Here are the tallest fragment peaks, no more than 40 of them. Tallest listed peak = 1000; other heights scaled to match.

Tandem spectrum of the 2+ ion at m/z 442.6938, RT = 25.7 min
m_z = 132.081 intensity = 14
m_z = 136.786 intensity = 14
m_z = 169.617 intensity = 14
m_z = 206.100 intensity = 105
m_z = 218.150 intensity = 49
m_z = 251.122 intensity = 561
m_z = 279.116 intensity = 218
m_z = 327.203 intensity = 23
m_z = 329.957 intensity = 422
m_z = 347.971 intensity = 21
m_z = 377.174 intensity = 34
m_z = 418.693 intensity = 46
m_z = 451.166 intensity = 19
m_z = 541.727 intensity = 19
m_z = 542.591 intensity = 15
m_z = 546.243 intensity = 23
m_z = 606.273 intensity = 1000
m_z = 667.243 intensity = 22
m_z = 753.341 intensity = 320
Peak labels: 606.27 y6 | 251.12 a2 | 753.34 y7 | 279.12 b2 | 218.15 y2 | 377.17 y7++ | 667.24 b6 | 451.17 b4
Top candidate: MFGDSEAK - probable
Modified residues: none; Molecular formula: C37H57N9O14S; Share of listed intensity explained: 76%; Backbone bonds with an ion: 4 of 7; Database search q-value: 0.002; Measured neutral mass: 883.373 Da; Residues whose order the peaks leave open: G3-D4, S5-E6, A7-K8

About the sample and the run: Peptides were generated by digestion with trypsin. Instrument: Orbitrap Fusion Lumos; fragmentation: CID.